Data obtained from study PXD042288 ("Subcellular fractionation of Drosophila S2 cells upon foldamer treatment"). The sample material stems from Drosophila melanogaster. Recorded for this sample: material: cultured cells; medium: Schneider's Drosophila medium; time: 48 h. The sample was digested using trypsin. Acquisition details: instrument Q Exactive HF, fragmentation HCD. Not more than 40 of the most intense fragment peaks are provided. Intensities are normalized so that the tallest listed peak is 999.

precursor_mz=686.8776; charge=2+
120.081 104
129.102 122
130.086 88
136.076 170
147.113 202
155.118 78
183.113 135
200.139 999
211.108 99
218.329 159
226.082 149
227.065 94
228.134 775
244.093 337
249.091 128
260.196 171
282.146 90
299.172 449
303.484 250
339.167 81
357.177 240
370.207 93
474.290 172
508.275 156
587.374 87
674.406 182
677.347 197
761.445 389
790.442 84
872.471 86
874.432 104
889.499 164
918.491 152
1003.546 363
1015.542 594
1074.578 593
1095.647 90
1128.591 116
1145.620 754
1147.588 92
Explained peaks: {"147.113": "y1 +K", "260.196": "y2 +L", "474.290": "y4 +DV", "587.374": "y5 +I", "674.406": "y6 +S", "761.445": "y7 +S", "889.499": "y8 +Q", "1003.546": "y9 +N", "1074.578": "y10 +A", "1145.620": "y11 +A", "228.134": "b2 +NL", "299.172": "b3 +A", "370.207": "b4 +A", "129.102": "y1-H2O", "130.086": "y1-NH3", "872.471": "y8-NH3", "1128.591": "y11-NH3", "211.108": "b2-NH3", "282.146": "b3-NH3", "200.139": "a2"}
Top hit: NLAANQSSIDVLK (confident, 99%)
PTMs: none
Precursor mass error: +3.5 ppm
Bond coverage: 10 of 12